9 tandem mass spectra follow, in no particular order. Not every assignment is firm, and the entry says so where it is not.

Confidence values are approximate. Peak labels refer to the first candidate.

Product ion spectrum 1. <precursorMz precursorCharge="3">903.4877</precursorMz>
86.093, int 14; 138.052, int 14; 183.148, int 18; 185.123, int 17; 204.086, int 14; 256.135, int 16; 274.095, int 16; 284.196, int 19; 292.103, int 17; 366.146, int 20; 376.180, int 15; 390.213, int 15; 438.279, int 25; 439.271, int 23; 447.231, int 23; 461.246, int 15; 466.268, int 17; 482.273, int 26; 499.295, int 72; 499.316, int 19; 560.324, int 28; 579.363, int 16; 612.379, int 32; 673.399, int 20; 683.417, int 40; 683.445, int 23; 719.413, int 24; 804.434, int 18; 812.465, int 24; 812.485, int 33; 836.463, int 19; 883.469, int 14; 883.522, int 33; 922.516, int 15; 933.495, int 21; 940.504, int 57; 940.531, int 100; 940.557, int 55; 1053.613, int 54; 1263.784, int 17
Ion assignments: 284.196 [b3]; 466.268 [PTGPI internal]; 482.273 [y5-NH3]; 499.295 [y5]; 612.379 [y6]; 673.399 [b6]; 683.417 [y7]; 804.434 [b7]; 812.465 [y8]; 922.516 [y10-H2O]; 940.531 [y10]; 1053.613 [y11]
Rank 1: AIVFEIMEAGEPTGPILGAEALPGGLR - high
Order not fixed by the main ion series: A1-V3, F4-I6, E8-I16, G18-A19, P23-R27

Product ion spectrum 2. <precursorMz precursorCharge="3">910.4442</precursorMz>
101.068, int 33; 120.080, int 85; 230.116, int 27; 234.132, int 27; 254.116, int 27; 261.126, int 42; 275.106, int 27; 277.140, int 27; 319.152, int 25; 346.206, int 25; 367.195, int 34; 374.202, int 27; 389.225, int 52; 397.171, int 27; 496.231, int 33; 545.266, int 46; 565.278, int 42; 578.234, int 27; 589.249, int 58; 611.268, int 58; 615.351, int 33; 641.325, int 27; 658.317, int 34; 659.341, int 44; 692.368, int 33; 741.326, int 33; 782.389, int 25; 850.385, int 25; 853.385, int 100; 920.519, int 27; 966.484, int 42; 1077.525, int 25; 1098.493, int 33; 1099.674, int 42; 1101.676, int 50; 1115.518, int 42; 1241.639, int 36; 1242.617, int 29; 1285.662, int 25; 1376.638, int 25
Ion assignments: 120.080 [imm(F)]; 367.195 [y3]; 496.231 [y4]; 611.268 [y5]; 658.317 [PGELNF internal]; 853.385 [y7]; 966.484 [y8]; 1077.525 [y9-NH3]; 1098.493 [b11-NH3]; 1115.518 [b11]
Rank 1: GEPSSPGELNFPYLFQLLEDEGYK - high
Order not fixed by the main ion series: G1-F11, P12-Q16, L18-E19, G22-K24

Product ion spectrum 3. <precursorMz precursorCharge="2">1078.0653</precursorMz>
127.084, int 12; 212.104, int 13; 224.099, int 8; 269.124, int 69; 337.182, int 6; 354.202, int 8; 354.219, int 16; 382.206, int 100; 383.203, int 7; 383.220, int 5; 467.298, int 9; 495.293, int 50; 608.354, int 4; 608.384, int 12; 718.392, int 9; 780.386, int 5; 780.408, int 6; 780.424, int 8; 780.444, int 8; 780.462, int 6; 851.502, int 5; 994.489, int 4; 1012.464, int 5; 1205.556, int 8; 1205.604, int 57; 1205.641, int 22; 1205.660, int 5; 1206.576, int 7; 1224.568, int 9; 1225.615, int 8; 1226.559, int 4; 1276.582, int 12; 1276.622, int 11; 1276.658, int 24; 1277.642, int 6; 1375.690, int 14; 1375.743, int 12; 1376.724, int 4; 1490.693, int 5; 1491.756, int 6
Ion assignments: 780.424 [y7]; 1205.604 [b10]; 1276.658 [b11]; 1375.690 [b12]
Rank 1: FIYVDVLPEEAVGHARPSR - low

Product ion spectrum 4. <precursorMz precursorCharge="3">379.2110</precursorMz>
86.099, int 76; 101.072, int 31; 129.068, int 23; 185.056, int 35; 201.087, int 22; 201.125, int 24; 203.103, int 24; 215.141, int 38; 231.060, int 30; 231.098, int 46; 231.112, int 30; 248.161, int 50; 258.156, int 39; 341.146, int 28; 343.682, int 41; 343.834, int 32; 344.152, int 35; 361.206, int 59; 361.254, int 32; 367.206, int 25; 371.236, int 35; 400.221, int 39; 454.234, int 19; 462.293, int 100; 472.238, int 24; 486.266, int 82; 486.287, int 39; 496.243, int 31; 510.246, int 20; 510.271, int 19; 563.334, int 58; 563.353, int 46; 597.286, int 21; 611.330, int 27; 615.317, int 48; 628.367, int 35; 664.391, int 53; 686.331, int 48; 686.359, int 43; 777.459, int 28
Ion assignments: 86.099 [imm(L/I)]; 101.072 [a2]; 129.068 [b2]; 248.161 [y2]; 341.146 [b4-H2O]; 454.234 [b5-H2O]; 462.293 [y4]; 472.238 [b5]; 563.334 [y5]; 664.391 [y6]; 777.459 [y7]
Rank 1: GATEITTTITK - very high
Order not fixed by the main ion series: G1-A2, T3-E4, T8-I9, T10-K11

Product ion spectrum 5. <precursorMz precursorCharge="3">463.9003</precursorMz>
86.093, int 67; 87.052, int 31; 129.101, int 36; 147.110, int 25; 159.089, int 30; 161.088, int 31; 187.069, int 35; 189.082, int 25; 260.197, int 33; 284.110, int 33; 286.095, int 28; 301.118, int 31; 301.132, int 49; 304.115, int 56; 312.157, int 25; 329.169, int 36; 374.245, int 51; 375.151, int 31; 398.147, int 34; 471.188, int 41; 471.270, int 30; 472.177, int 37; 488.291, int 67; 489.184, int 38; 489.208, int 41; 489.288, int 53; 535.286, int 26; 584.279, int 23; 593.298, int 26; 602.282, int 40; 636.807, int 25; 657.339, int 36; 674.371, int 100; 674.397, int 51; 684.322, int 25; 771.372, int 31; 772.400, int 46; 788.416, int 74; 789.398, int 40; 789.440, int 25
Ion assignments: 159.089 [imm(W)]; 260.197 [y2]; 301.118 [DAN internal]; 301.132 [NW internal]; 304.115 [b3]; 329.169 [y5-NH3^2]; 374.245 [y3]; 375.151 [b4]; 471.188 [b5-H2O]; 471.270 [y4-NH3]; 472.177 [b5-NH3]; 488.291 [y4]; 489.208 [b5]; 535.286 [y9-NH3^2]; 584.279 [b6-H2O]; 602.282 [b6]; 657.339 [y5-NH3]; 674.371 [y5]; 771.372 [y6-NH3]; 788.416 [y6]
Rank 1: TSDANINWNNLK - very high
Order not fixed by the main ion series: T1-D3, L11-K12

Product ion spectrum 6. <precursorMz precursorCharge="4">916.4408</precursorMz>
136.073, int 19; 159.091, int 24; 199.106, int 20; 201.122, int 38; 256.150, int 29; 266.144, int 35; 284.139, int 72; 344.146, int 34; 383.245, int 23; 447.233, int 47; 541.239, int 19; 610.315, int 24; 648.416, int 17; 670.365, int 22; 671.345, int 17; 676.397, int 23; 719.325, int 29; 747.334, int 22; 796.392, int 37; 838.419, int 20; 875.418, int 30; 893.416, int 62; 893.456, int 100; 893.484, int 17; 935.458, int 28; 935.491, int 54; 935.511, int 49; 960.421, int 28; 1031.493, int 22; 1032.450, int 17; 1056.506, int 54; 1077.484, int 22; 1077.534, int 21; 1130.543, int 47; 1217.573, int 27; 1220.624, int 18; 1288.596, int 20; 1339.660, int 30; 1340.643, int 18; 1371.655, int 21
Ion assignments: 136.073 [imm(Y)]; 159.091 [imm(W)]; 201.122 [a2]; 344.146 [b3]; 447.233 [y3]; 610.315 [y4]; 719.325 [y10-NH3^2]; 747.334 [y11-H2O^2]; 796.392 [y5]; 893.416 [y6]; 960.421 [b9]; 1031.493 [y17-H2O^2]; 1056.506 [y7]; 1130.543 [b11]; 1217.573 [b12]; 1288.596 [b13]; 1339.660 [y9]; 1371.655 [y25-H2O^2]
Rank 1: DLDFSTSHGAVSATPPAPTLVSGDPWYPWYNWK - low

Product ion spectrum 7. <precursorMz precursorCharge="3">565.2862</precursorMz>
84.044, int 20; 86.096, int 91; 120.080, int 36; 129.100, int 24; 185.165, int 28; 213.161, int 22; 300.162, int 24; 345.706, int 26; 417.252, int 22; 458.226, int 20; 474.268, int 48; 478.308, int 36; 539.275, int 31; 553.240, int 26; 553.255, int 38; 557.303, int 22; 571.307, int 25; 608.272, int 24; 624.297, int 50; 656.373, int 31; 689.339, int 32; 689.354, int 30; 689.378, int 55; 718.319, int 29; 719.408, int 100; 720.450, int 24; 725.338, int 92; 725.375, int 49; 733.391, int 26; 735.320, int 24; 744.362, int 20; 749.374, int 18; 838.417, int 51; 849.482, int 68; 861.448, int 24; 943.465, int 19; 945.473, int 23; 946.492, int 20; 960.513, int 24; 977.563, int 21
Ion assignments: 86.096 [imm(L/I)]; 120.080 [imm(F)]; 129.100 [a2]; 300.162 [EGL internal]; 417.252 [y3]; 474.268 [y4]; 557.303 [b6]; 656.373 [b7]; 689.354 [y6]
Rank 1: VGTEGLVDSFSQGLER - high
Order not fixed by the main ion series: V1-L6, D8-F10, S11-Q12, L14-R16

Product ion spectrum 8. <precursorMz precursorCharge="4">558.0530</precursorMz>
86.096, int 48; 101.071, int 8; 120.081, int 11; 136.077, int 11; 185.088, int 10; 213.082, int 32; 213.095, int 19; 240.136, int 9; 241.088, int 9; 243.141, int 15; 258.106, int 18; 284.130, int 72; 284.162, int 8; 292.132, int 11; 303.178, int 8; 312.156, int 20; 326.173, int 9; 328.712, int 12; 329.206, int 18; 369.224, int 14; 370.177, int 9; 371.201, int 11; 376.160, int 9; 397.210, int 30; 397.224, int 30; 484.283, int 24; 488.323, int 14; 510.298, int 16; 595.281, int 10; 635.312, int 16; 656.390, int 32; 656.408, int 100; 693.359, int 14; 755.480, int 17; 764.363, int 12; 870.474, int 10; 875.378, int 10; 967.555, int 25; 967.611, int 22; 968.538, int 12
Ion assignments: 86.096 [imm(L/I)]; 101.071 [a2]; 136.077 [imm(Y)]; 284.130 [PAD internal]; 326.173 [LPD internal]; 328.712 [y6^2]; 371.201 [b4]; 397.210 [PADL internal]; 484.283 [y9^2]; 488.323 [y4]; 510.298 [PADLL internal]; 595.281 [PDVPAD internal]; 635.312 [b6]; 656.390 [y6]; 755.480 [y7]; 870.474 [y16-H2O^2]; 875.378 [b8-NH3]; 967.555 [y9]
Rank 1: GAIETYQEVASLPDVPADLLK - low

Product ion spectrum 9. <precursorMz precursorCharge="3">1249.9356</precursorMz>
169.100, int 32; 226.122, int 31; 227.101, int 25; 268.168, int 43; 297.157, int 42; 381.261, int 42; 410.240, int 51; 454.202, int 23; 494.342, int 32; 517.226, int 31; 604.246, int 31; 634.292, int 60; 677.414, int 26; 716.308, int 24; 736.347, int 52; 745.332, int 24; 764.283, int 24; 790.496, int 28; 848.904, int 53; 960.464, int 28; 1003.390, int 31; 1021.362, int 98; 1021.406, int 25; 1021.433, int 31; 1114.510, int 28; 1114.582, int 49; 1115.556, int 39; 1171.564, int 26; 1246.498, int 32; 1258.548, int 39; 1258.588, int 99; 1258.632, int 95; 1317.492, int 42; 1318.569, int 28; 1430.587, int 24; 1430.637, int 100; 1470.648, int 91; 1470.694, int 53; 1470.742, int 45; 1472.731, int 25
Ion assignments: 226.122 [PGA internal]; 268.168 [PAV internal]; 297.157 [PGAA internal]; 410.240 [PGAAL internal]; 604.246 [b6]; 634.292 [y5]; 745.332 [y6-NH3]; 764.283 [b7]; 960.464 [y8]; 1021.362 [b10]; 1114.510 [y10]; 1171.564 [y11]; 1246.498 [b13]; 1258.588 [y12]; 1430.587 [b15]; 1470.648 [y14]
Rank 1: LDC[Carbamidomethyl]GASC[Carbamidomethyl]AADPGAALPAVLLGAPEPDSGPGPTQGSWER - high
Order not fixed by the main ion series: L1-S6, A8-D10, P11-A13, A14-L15, P16-E24, P25-D26, P29-G30, P31-Q33, G34-R38

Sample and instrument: Derived from Homo sapiens. Cleaved with trypsin. Instrument used: TripleTOF 5600.